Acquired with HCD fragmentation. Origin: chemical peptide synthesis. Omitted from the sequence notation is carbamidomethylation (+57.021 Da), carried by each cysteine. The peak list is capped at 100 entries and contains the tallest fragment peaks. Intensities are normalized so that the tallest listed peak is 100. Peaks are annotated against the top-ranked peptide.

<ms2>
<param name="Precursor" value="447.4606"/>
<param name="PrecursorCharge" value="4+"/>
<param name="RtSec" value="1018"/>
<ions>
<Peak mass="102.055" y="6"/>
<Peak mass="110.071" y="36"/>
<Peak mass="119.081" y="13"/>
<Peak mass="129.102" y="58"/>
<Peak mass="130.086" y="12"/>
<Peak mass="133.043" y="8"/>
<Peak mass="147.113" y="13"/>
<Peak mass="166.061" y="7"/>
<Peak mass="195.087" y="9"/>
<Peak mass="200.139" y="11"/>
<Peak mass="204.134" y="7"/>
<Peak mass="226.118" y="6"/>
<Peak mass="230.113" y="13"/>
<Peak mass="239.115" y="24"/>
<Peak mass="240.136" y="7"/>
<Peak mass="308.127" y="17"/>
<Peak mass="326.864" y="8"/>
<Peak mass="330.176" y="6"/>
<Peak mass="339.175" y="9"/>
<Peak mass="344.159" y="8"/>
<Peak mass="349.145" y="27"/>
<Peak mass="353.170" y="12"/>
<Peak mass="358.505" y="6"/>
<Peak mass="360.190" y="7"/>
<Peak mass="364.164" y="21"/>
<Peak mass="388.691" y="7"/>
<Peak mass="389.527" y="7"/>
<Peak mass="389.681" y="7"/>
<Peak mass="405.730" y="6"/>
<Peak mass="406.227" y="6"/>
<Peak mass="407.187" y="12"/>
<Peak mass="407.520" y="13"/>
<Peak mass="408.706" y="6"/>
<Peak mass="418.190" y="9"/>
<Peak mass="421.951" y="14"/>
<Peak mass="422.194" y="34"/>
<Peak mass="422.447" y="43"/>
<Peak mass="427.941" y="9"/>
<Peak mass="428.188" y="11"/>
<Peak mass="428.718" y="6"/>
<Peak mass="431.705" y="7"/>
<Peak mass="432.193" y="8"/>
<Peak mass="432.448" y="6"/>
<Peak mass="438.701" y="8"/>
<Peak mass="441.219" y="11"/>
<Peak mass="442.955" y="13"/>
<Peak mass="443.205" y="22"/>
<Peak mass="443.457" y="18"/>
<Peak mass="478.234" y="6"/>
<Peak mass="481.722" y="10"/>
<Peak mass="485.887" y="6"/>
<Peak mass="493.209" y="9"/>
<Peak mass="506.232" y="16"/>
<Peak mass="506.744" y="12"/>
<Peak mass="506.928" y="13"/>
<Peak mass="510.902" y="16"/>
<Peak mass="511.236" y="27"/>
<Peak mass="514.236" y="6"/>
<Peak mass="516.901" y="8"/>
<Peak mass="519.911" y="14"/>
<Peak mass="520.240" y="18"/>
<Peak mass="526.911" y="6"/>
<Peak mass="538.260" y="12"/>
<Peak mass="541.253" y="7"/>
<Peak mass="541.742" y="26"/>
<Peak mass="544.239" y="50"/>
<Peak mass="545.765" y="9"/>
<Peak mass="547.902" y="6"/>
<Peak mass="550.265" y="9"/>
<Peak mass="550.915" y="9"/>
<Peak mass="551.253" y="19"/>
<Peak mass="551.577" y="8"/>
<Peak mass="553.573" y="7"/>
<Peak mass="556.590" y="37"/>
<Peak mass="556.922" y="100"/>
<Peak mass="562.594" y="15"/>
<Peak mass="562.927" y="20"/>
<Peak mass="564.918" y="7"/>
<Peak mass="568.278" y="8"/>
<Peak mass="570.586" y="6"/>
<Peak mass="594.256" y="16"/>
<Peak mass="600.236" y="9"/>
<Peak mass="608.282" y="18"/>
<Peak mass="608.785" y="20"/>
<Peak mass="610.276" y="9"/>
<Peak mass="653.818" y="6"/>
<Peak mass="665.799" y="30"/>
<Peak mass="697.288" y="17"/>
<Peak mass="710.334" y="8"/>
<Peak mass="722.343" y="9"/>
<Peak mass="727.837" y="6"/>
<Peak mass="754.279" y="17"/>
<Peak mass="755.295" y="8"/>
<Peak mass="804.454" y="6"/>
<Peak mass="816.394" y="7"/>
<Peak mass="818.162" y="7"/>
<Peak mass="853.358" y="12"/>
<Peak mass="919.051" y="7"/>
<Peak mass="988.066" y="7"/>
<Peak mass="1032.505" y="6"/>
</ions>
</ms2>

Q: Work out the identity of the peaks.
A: 147.113 -> y1 +K, 204.134 -> y2 +G, 364.164 -> y3 +C, 493.209 -> y4 +E, 594.256 -> y5 +T, 754.279 -> y6 +C, 853.358 -> y7 +V, 544.239 -> y9(2+) +PH, 608.282 -> y10(2+) +K, 665.799 -> y11(2+) +D, 722.343 -> y12(2+) +I, 519.911 -> y13(3+) +N, 562.594 -> y14(3+) +Q, 230.113 -> b2 +TQ, 344.159 -> b3 +N, 129.102 -> y1-H2O, 130.086 -> y1-NH3, 442.955 -> precursor-H2O(4+), 443.205 -> precursor-NH3(4+), 102.055 -> immonium E, 110.071 -> immonium H, 133.043 -> immonium C(cam), 443.457 -> precursor-NH3(4+) 13C, 562.927 -> y14(3+) 13C, 608.785 -> y10(2+) 13C

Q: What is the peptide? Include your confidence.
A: TQNIDKPHVCTECGK (confidence 99%)

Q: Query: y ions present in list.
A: y1, y2, y3, y4, y5, y6, y7, y9, y10, y11, y12, y13 and y14.

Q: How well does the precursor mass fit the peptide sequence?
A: Calculation gives m/z 447.4607, hence an error of -0.3 ppm.

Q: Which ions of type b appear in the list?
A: b2 and b3.